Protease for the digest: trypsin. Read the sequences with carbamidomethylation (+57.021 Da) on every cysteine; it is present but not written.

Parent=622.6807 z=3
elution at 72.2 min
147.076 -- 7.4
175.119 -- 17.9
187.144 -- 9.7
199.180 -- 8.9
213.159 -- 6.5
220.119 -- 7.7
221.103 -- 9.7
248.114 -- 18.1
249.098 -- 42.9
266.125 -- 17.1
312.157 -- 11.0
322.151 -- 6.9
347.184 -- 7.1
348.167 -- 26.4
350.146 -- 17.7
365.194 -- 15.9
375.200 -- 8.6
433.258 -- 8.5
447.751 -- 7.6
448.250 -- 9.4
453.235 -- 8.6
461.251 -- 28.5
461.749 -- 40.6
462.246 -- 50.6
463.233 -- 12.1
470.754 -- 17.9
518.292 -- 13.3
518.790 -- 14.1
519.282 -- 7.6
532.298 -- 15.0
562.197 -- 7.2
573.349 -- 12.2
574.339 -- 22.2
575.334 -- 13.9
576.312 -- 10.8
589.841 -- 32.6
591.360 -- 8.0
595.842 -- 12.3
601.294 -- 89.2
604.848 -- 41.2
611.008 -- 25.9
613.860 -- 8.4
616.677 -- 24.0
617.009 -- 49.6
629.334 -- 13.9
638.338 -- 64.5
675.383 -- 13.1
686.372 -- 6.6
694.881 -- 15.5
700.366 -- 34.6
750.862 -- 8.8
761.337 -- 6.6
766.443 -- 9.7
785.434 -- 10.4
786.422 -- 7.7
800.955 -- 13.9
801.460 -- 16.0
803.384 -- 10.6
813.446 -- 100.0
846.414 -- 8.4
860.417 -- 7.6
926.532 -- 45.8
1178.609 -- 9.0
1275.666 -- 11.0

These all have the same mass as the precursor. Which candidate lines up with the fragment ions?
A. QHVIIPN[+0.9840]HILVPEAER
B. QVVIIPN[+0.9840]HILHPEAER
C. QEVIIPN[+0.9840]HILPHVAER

QHVIIPN[+0.9840]HILVPEAER (A). Matched ions (b and y): 16 for A, 3 for B and 2 for C.

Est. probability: 98%
Peak identities: y1 at 175.119; internal VI at 213.159; b2-18 at 248.114; b2-17 at 249.098; b2 at 266.125; b3-18 at 347.184; b3-17 at 348.167; internal PN[+0.9840]H at 350.146; b3 at 365.194; y3 at 375.200; b4-17 at 461.251; b8-18^2 at 461.749; b8-17^2 at 462.246; internal IPN[+0.9840]H at 463.233; b8^2 at 470.754; b9-18^2 at 518.292; b9-18^2 13C at 518.790; y9^2 at 532.298; b5-18 at 573.349; b5-17 at 574.339; internal PN[+0.9840]HIL at 576.312; b5 at 591.360; y5 at 601.294; p-18^3 at 616.677; p-17^3 at 617.009; y11-18^2 at 629.334; y11^2 at 638.338; internal PN[+0.9840]HILV at 675.383; y12-17^2 at 686.372; y12^2 at 694.881; y6 at 700.366; b7-18 at 785.434; b7-17 at 786.422; y14^2 at 800.955; y14^2 13C at 801.460; y7 at 813.446; y8 at 926.532; y10 at 1178.609; y11 at 1275.666